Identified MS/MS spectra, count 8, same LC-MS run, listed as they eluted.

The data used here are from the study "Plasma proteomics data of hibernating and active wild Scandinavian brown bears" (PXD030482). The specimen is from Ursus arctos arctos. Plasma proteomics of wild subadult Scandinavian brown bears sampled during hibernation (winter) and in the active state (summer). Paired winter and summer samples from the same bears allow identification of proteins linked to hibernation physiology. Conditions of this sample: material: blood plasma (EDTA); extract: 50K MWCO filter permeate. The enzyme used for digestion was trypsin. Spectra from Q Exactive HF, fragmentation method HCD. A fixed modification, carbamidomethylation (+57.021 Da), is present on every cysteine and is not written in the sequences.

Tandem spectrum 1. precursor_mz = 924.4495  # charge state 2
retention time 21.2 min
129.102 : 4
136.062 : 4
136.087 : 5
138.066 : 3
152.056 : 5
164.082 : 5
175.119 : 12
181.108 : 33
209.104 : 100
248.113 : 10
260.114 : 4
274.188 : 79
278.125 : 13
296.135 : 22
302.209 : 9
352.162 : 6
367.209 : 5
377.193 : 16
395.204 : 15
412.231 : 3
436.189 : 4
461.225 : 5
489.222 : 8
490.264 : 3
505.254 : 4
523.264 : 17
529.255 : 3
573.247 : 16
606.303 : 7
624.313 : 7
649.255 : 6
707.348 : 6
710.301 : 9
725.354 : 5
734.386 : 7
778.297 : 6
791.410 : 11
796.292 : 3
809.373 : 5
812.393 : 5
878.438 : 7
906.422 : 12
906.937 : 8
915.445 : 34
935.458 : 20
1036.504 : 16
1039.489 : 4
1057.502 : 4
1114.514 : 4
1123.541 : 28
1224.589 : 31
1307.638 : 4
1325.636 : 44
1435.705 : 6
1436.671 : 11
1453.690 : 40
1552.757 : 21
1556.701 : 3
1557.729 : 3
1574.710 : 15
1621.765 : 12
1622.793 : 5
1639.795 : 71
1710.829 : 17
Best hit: HASVQTTSTGSGPFTDVR
Confidence: 99%
Modified residues: none; Formula: C77H122N24O29; Measured neutral mass: 1846.884 Da
Marked peaks:
129.102 : 4 "?"
136.062 : 4 "?"
136.087 : 5 "?"
138.066 : 3 "?"
152.056 : 5 "?"
164.082 : 5 "?"
175.119 : 12 "y1"
181.108 : 33 "a2"
209.104 : 100 "b2"
248.113 : 10 "?"
260.114 : 4 "?"
274.188 : 79 "y2"
278.125 : 13 "b3-H2O"
296.135 : 22 "b3"
302.209 : 9 "?"
352.162 : 6 "?"
367.209 : 5 "a4"
377.193 : 16 "b4-H2O"
395.204 : 15 "b4"
412.231 : 3 "?"
436.189 : 4 "?"
461.225 : 5 "?"
489.222 : 8 "?"
490.264 : 3 "y4"
505.254 : 4 "b5-H2O"
523.264 : 17 "b5"
529.255 : 3 "b11²⁺"
573.247 : 16 "?"
606.303 : 7 "b6-H2O"
624.313 : 7 "b6"
649.255 : 6 "?"
707.348 : 6 "b7-H2O"
710.301 : 9 "?"
725.354 : 5 "b7"
734.386 : 7 "y6"
778.297 : 6 "?"
791.410 : 11 "y7"
796.292 : 3 "?"
809.373 : 5 "?"
812.393 : 5 "b8"
878.438 : 7 "y8"
906.422 : 12 "?"
906.937 : 8 "?"
915.445 : 34 "prec-H2O²⁺"
935.458 : 20 "y9"
1036.504 : 16 "y10"
1039.489 : 4 "b11-H2O"
1057.502 : 4 "b11"
1114.514 : 4 "b12"
1123.541 : 28 "y11"
1224.589 : 31 "y12"
1307.638 : 4 "y13-H2O"
1325.636 : 44 "y13"
1435.705 : 6 "?"
1436.671 : 11 "y14-NH3"
1453.690 : 40 "y14"
1552.757 : 21 "y15"
1556.701 : 3 "b16-H2O"
1557.729 : 3 "?"
1574.710 : 15 "b16"
1621.765 : 12 "y16-H2O"
1622.793 : 5 "?"
1639.795 : 71 "y16"
1710.829 : 17 "y17"

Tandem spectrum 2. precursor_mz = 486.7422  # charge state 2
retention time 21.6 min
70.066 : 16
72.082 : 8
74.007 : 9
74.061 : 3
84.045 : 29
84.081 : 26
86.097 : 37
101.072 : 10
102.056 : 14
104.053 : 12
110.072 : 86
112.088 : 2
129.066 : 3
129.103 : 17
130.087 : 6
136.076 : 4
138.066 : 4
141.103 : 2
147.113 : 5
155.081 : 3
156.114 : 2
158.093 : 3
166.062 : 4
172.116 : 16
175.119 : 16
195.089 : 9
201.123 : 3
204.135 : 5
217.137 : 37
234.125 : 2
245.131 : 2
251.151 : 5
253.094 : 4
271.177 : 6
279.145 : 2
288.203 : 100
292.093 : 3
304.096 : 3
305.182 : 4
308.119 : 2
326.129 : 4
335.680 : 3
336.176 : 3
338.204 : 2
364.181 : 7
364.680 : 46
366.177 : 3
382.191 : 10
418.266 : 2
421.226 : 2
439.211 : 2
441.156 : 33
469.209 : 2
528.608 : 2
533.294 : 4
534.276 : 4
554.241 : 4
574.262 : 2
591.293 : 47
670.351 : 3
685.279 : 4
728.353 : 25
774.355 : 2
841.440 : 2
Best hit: MIHGMDLR
Confidence: 99%
Modified residues: none; Formula: C40H69N13O11S2; Measured neutral mass: 971.470 Da
Marked peaks:
70.066 : 16 "?"
72.082 : 8 "?"
74.007 : 9 "?"
74.061 : 3 "?"
84.045 : 29 "?"
84.081 : 26 "?"
86.097 : 37 "L/I immonium"
101.072 : 10 "?"
102.056 : 14 "?"
104.053 : 12 "M immonium"
110.072 : 86 "H immonium"
112.088 : 2 "R-NH3 immonium"
129.066 : 3 "?"
129.103 : 17 "?"
130.087 : 6 "?"
136.076 : 4 "?"
138.066 : 4 "?"
141.103 : 2 "?"
147.113 : 5 "?"
155.081 : 3 "?"
156.114 : 2 "?"
158.093 : 3 "y1-NH3"
166.062 : 4 "?"
172.116 : 16 "?"
175.119 : 16 "y1"
195.089 : 9 "internal HG"
201.123 : 3 "?"
204.135 : 5 "?"
217.137 : 37 "a2"
234.125 : 2 "?"
245.131 : 2 "b2"
251.151 : 5 "internal IH"
253.094 : 4 "?"
271.177 : 6 "y2-NH3"
279.145 : 2 "?"
288.203 : 100 "y2"
292.093 : 3 "?"
304.096 : 3 "internal GMD"
305.182 : 4 "?"
308.119 : 2 "?"
326.129 : 4 "internal HGM"
335.680 : 3 "?"
336.176 : 3 "?"
338.204 : 2 "?"
364.181 : 7 "b3-H2O"
364.680 : 46 "y6²⁺"
366.177 : 3 "?"
382.191 : 10 "b3"
418.266 : 2 "?"
421.226 : 2 "y7²⁺"
439.211 : 2 "b4"
441.156 : 33 "internal HGMD"
469.209 : 2 "?"
528.608 : 2 "?"
533.294 : 4 "?"
534.276 : 4 "y4"
554.241 : 4 "?"
574.262 : 2 "y5-NH3"
591.293 : 47 "y5"
670.351 : 3 "?"
685.279 : 4 "b6"
728.353 : 25 "y6"
774.355 : 2 "?"
841.440 : 2 "y7"

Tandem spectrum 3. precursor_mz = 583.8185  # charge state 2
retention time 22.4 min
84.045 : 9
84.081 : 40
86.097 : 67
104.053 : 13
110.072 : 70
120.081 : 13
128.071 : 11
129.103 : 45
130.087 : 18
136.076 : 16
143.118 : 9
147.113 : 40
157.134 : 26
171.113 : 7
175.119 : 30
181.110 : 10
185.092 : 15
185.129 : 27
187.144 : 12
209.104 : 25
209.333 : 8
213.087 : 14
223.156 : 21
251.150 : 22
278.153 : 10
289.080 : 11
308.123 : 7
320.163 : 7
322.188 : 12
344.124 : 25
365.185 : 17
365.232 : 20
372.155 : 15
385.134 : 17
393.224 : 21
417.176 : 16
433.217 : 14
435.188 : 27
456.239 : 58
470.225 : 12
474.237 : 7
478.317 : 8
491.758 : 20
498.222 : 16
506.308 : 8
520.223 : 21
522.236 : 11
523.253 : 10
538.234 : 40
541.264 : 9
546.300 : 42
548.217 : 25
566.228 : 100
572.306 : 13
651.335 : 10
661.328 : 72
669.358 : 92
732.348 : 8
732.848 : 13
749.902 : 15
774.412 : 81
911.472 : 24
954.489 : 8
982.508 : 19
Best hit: ALAHLDLSGNR
Confidence: 99%
Modified residues: none; Formula: C49H83N17O16; Measured neutral mass: 1165.622 Da
Marked peaks:
84.045 : 9 "?"
84.081 : 40 "?"
86.097 : 67 "L/I immonium"
104.053 : 13 "?"
110.072 : 70 "H immonium"
120.081 : 13 "?"
128.071 : 11 "?"
129.103 : 45 "?"
130.087 : 18 "?"
136.076 : 16 "?"
143.118 : 9 "?"
147.113 : 40 "?"
157.134 : 26 "a2"
171.113 : 7 "?"
175.119 : 30 "y1"
181.110 : 10 "?"
185.092 : 15 "?"
185.129 : 27 "b2"
187.144 : 12 "?"
209.104 : 25 "?"
209.333 : 8 "?"
213.087 : 14 "?"
223.156 : 21 "?"
251.150 : 22 "?"
278.153 : 10 "?"
289.080 : 11 "?"
308.123 : 7 "?"
320.163 : 7 "?"
322.188 : 12 "internal LAH"
344.124 : 25 "?"
365.185 : 17 "?"
365.232 : 20 "a4"
372.155 : 15 "?"
385.134 : 17 "?"
393.224 : 21 "b4"
417.176 : 16 "?"
433.217 : 14 "y4"
435.188 : 27 "?"
456.239 : 58 "y8²⁺"
470.225 : 12 "?"
474.237 : 7 "?"
478.317 : 8 "a5"
491.758 : 20 "y9²⁺"
498.222 : 16 "?"
506.308 : 8 "b5"
520.223 : 21 "?"
522.236 : 11 "?"
523.253 : 10 "?"
538.234 : 40 "?"
541.264 : 9 "?"
546.300 : 42 "y5"
548.217 : 25 "?"
566.228 : 100 "?"
572.306 : 13 "?"
651.335 : 10 "?"
661.328 : 72 "y6"
669.358 : 92 "?"
732.348 : 8 "?"
732.848 : 13 "?"
749.902 : 15 "?"
774.412 : 81 "y7"
911.472 : 24 "y8"
954.489 : 8 "?"
982.508 : 19 "y9"

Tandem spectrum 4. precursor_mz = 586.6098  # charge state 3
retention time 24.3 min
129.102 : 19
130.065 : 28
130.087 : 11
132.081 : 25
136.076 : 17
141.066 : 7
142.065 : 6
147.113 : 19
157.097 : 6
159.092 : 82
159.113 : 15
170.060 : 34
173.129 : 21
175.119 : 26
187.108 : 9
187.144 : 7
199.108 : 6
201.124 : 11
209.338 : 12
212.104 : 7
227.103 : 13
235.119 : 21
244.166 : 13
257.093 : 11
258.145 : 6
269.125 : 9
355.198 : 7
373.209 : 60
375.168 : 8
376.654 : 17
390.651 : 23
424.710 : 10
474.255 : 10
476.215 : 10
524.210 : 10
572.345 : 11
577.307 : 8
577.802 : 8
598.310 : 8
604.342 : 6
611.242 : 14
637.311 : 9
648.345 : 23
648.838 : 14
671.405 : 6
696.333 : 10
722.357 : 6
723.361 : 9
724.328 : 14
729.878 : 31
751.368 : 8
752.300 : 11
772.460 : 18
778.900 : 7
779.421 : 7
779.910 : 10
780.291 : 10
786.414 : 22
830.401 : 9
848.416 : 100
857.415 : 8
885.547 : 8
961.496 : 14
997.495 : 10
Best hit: WSDSSPHIPNYTPEK
Confidence: 99%
Modified residues: none; Formula: C79H112N20O26; Measured neutral mass: 1756.808 Da
Marked peaks:
129.102 : 19 "y1-H2O"
130.065 : 28 "?"
130.087 : 11 "y1-NH3"
132.081 : 25 "?"
136.076 : 17 "Y immonium"
141.066 : 7 "?"
142.065 : 6 "?"
147.113 : 19 "y1"
157.097 : 6 "?"
159.092 : 82 "W immonium"
159.113 : 15 "?"
170.060 : 34 "?"
173.129 : 21 "?"
175.119 : 26 "?"
187.108 : 9 "y3²⁺"
187.144 : 7 "?"
199.108 : 6 "?"
201.124 : 11 "?"
209.338 : 12 "?"
212.104 : 7 "?"
227.103 : 13 "?"
235.119 : 21 "?"
244.166 : 13 "?"
257.093 : 11 "?"
258.145 : 6 "y2-H2O"
269.125 : 9 "?"
355.198 : 7 "y3-H2O"
373.209 : 60 "y3"
375.168 : 8 "internal PNY"
376.654 : 17 "?"
390.651 : 23 "?"
424.710 : 10 "y7²⁺"
474.255 : 10 "y4"
476.215 : 10 "internal PNYT"
524.210 : 10 "?"
572.345 : 11 "?"
577.307 : 8 "?"
577.802 : 8 "?"
598.310 : 8 "y10²⁺"
604.342 : 6 "?"
611.242 : 14 "?"
637.311 : 9 "?"
648.345 : 23 "?"
648.838 : 14 "?"
671.405 : 6 "?"
696.333 : 10 "?"
722.357 : 6 "?"
723.361 : 9 "?"
724.328 : 14 "?"
729.878 : 31 "?"
751.368 : 8 "y6"
752.300 : 11 "?"
772.460 : 18 "?"
778.900 : 7 "?"
779.421 : 7 "?"
779.910 : 10 "?"
780.291 : 10 "?"
786.414 : 22 "?"
830.401 : 9 "y7-H2O"
848.416 : 100 "y7"
857.415 : 8 "?"
885.547 : 8 "?"
961.496 : 14 "y8"
997.495 : 10 "?"

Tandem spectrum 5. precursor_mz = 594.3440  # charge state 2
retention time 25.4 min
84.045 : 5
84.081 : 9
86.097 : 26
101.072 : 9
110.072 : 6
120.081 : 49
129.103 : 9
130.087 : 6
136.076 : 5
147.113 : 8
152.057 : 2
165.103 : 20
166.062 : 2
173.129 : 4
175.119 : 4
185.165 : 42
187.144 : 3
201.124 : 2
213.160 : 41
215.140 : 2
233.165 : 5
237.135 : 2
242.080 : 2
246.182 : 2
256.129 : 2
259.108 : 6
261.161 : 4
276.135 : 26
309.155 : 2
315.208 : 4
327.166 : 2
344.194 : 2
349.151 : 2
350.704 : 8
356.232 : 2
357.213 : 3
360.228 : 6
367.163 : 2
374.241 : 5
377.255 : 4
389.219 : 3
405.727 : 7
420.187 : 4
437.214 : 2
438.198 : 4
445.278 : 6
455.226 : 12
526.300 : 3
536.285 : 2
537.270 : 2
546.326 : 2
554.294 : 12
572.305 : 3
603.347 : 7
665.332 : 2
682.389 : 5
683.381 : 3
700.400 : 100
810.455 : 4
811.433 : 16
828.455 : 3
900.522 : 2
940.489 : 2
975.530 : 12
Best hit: VLFQPGTAQVK
Confidence: 99%
Modified residues: none; Formula: C55H90N14O15; Measured neutral mass: 1186.673 Da
Marked peaks:
84.045 : 5 "Q-NH3 immonium"
84.081 : 9 "K-NH3 immonium"
86.097 : 26 "L/I immonium"
101.072 : 9 "Q immonium"
110.072 : 6 "?"
120.081 : 49 "F immonium"
129.103 : 9 "y1-H2O"
130.087 : 6 "y1-NH3"
136.076 : 5 "?"
147.113 : 8 "y1"
152.057 : 2 "?"
165.103 : 20 "?"
166.062 : 2 "?"
173.129 : 4 "?"
175.119 : 4 "?"
185.165 : 42 "a2"
187.144 : 3 "?"
201.124 : 2 "?"
213.160 : 41 "b2"
215.140 : 2 "?"
233.165 : 5 "internal LF-CO"
237.135 : 2 "?"
242.080 : 2 "?"
246.182 : 2 "y2"
256.129 : 2 "internal PGT"
259.108 : 6 "?"
261.161 : 4 "internal LF"
276.135 : 26 "internal FQ"
309.155 : 2 "?"
315.208 : 4 "?"
327.166 : 2 "internal PGTA"
344.194 : 2 "?"
349.151 : 2 "?"
350.704 : 8 "y7²⁺"
356.232 : 2 "y3-H2O"
357.213 : 3 "y3-NH3"
360.228 : 6 "b3"
367.163 : 2 "?"
374.241 : 5 "y3"
377.255 : 4 "?"
389.219 : 3 "internal LFQ"
405.727 : 7 "y8-H2O²⁺"
420.187 : 4 "?"
437.214 : 2 "?"
438.198 : 4 "?"
445.278 : 6 "y4"
455.226 : 12 "internal PGTAQ"
526.300 : 3 "?"
536.285 : 2 "?"
537.270 : 2 "?"
546.326 : 2 "y5"
554.294 : 12 "internal PGTAQV"
572.305 : 3 "?"
603.347 : 7 "y6"
665.332 : 2 "?"
682.389 : 5 "y7-H2O"
683.381 : 3 "?"
700.400 : 100 "y7"
810.455 : 4 "y8-H2O"
811.433 : 16 "y8-NH3"
828.455 : 3 "y8"
900.522 : 2 "?"
940.489 : 2 "?"
975.530 : 12 "y9"

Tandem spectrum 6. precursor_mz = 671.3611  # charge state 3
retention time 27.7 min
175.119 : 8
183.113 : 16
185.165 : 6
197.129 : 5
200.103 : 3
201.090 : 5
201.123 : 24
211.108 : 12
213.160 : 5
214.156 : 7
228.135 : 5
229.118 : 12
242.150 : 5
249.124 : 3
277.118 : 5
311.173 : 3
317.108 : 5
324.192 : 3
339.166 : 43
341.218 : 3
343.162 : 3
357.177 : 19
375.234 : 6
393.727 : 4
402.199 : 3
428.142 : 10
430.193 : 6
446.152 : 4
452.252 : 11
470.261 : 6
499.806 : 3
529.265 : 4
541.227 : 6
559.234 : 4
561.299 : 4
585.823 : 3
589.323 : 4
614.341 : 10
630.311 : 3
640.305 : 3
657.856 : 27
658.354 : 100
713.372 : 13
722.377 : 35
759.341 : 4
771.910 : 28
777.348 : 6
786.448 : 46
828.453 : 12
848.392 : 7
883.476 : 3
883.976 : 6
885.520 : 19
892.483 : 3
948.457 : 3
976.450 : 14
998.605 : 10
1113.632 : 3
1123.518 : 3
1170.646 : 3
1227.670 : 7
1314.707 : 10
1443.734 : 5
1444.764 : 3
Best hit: EVQLVESEGDLVKPGGSLR
Confidence: 90%
Modified residues: none; Formula: C86H146N24O31; Measured neutral mass: 2011.061 Da
Marked peaks:
175.119 : 8 "y1"
183.113 : 16 "?"
185.165 : 6 "internal LV-CO"
197.129 : 5 "?"
200.103 : 3 "?"
201.090 : 5 "?"
201.123 : 24 "a2"
211.108 : 12 "b2-H2O"
213.160 : 5 "internal LV"
214.156 : 7 "internal QL-CO"
228.135 : 5 "internal VQ"
229.118 : 12 "b2"
242.150 : 5 "internal QL"
249.124 : 3 "?"
277.118 : 5 "?"
311.173 : 3 "?"
317.108 : 5 "?"
324.192 : 3 "?"
339.166 : 43 "b3-H2O"
341.218 : 3 "internal VQL"
343.162 : 3 "?"
357.177 : 19 "b3"
375.234 : 6 "y3"
393.727 : 4 "?"
402.199 : 3 "?"
428.142 : 10 "?"
430.193 : 6 "?"
446.152 : 4 "?"
452.252 : 11 "b4-H2O"
470.261 : 6 "b4"
499.806 : 3 "?"
529.265 : 4 "?"
541.227 : 6 "?"
559.234 : 4 "?"
561.299 : 4 "?"
585.823 : 3 "?"
589.323 : 4 "?"
614.341 : 10 "y12²⁺"
630.311 : 3 "?"
640.305 : 3 "?"
657.856 : 27 "y13²⁺"
658.354 : 100 "?"
713.372 : 13 "y14-H2O²⁺"
722.377 : 35 "y14²⁺"
759.341 : 4 "?"
771.910 : 28 "y15²⁺"
777.348 : 6 "?"
786.448 : 46 "?"
828.453 : 12 "y16²⁺"
848.392 : 7 "?"
883.476 : 3 "y17-H2O²⁺"
883.976 : 6 "y17-NH3²⁺"
885.520 : 19 "?"
892.483 : 3 "y17²⁺"
948.457 : 3 "?"
976.450 : 14 "?"
998.605 : 10 "?"
1113.632 : 3 "?"
1123.518 : 3 "?"
1170.646 : 3 "?"
1227.670 : 7 "y12"
1314.707 : 10 "y13"
1443.734 : 5 "y14"
1444.764 : 3 "?"

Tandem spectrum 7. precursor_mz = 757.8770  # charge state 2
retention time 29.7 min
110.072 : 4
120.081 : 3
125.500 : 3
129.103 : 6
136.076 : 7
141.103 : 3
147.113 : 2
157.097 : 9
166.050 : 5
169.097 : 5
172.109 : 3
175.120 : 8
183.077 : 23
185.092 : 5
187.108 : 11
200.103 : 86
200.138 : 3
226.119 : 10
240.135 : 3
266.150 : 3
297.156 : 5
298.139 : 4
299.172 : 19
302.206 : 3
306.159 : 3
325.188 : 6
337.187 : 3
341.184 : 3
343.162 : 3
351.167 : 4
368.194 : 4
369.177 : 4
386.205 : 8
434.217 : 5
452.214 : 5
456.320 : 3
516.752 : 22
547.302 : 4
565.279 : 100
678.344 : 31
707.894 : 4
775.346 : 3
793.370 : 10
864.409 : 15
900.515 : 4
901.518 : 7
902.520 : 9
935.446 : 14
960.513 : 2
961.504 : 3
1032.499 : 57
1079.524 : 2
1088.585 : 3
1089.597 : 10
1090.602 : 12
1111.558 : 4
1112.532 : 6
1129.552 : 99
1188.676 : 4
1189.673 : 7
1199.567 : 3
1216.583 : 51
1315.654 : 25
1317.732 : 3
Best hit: AQVSPPAADMLQMR
Confidence: 99%
Modified residues: none; Formula: C63H107N19O20S2; Measured neutral mass: 1513.739 Da
Marked peaks:
110.072 : 4 "?"
120.081 : 3 "?"
125.500 : 3 "?"
129.103 : 6 "?"
136.076 : 7 "?"
141.103 : 3 "internal PA-CO"
147.113 : 2 "?"
157.097 : 9 "internal SP-CO"
166.050 : 5 "?"
169.097 : 5 "internal PA"
172.109 : 3 "a2"
175.120 : 8 "y1"
183.077 : 23 "b2-NH3"
185.092 : 5 "internal SP"
187.108 : 11 "internal VS"
200.103 : 86 "b2"
200.138 : 3 "?"
226.119 : 10 "?"
240.135 : 3 "internal PAA"
266.150 : 3 "internal PPA"
297.156 : 5 "?"
298.139 : 4 "?"
299.172 : 19 "b3"
302.206 : 3 "?"
306.159 : 3 "y2"
325.188 : 6 "?"
337.187 : 3 "internal PPAA"
341.184 : 3 "?"
343.162 : 3 "?"
351.167 : 4 "?"
368.194 : 4 "b4-H2O"
369.177 : 4 "b4-NH3"
386.205 : 8 "b4"
434.217 : 5 "y3"
452.214 : 5 "internal PPAAD"
456.320 : 3 "?"
516.752 : 22 "y9²⁺"
547.302 : 4 "y4"
565.279 : 100 "y10²⁺"
678.344 : 31 "y5"
707.894 : 4 "?"
775.346 : 3 "?"
793.370 : 10 "y6"
864.409 : 15 "y7"
900.515 : 4 "?"
901.518 : 7 "?"
902.520 : 9 "?"
935.446 : 14 "y8"
960.513 : 2 "?"
961.504 : 3 "?"
1032.499 : 57 "y9"
1079.524 : 2 "?"
1088.585 : 3 "?"
1089.597 : 10 "?"
1090.602 : 12 "?"
1111.558 : 4 "?"
1112.532 : 6 "y10-NH3"
1129.552 : 99 "y10"
1188.676 : 4 "?"
1189.673 : 7 "?"
1199.567 : 3 "y11-NH3"
1216.583 : 51 "y11"
1315.654 : 25 "y12"
1317.732 : 3 "?"

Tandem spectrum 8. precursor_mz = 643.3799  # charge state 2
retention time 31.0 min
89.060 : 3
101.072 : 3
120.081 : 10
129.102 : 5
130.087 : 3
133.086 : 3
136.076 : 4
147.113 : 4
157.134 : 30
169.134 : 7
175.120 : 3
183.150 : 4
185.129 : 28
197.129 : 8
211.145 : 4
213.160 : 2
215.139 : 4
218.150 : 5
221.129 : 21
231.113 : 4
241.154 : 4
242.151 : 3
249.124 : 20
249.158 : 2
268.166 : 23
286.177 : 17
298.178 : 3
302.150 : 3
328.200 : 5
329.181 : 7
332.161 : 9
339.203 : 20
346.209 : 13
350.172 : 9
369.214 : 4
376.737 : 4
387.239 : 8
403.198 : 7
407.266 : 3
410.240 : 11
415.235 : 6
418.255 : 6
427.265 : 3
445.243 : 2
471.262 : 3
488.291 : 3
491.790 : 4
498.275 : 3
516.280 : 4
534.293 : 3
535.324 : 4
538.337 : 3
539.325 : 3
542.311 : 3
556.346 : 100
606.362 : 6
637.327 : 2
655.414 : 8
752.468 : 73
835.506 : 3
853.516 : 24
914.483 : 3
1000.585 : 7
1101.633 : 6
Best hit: ALTFTPVPIQAK
Confidence: 99%
Modified residues: none; Formula: C61H100N14O16; Measured neutral mass: 1284.745 Da
Marked peaks:
89.060 : 3 "?"
101.072 : 3 "Q immonium"
120.081 : 10 "F immonium"
129.102 : 5 "y1-H2O"
130.087 : 3 "y1-NH3"
133.086 : 3 "?"
136.076 : 4 "?"
147.113 : 4 "y1"
157.134 : 30 "a2"
169.134 : 7 "internal PV-CO"
175.120 : 3 "?"
183.150 : 4 "internal PI-CO"
185.129 : 28 "b2"
197.129 : 8 "internal PV"
211.145 : 4 "internal PI"
213.160 : 2 "?"
215.139 : 4 "internal LT"
218.150 : 5 "y2"
221.129 : 21 "internal TF-CO"
231.113 : 4 "internal TF-H2O"
241.154 : 4 "?"
242.151 : 3 "internal IQ"
249.124 : 20 "internal TF"
249.158 : 2 "?"
268.166 : 23 "b3-H2O"
286.177 : 17 "b3"
298.178 : 3 "internal TPV"
302.150 : 3 "?"
328.200 : 5 "y3-H2O"
329.181 : 7 "y3-NH3"
332.161 : 9 "internal TFT-H2O"
339.203 : 20 "internal PIQ"
346.209 : 13 "y3"
350.172 : 9 "internal TFT"
369.214 : 4 "?"
376.737 : 4 "y7²⁺"
387.239 : 8 "?"
403.198 : 7 "?"
407.266 : 3 "internal PVPI"
410.240 : 11 "internal PIQA"
415.235 : 6 "b4-H2O"
418.255 : 6 "y8-H2O²⁺"
427.265 : 3 "y8²⁺"
445.243 : 2 "internal FTPV"
471.262 : 3 "?"
488.291 : 3 "?"
491.790 : 4 "y9-H2O²⁺"
498.275 : 3 "?"
516.280 : 4 "b5-H2O"
534.293 : 3 "b5"
535.324 : 4 "internal PVPIQ"
538.337 : 3 "?"
539.325 : 3 "y5-NH3"
542.311 : 3 "y10-H2O²⁺"
556.346 : 100 "y5"
606.362 : 6 "internal PVPIQA"
637.327 : 2 "?"
655.414 : 8 "y6"
752.468 : 73 "y7"
835.506 : 3 "y8-H2O"
853.516 : 24 "y8"
914.483 : 3 "?"
1000.585 : 7 "y9"
1101.633 : 6 "y10"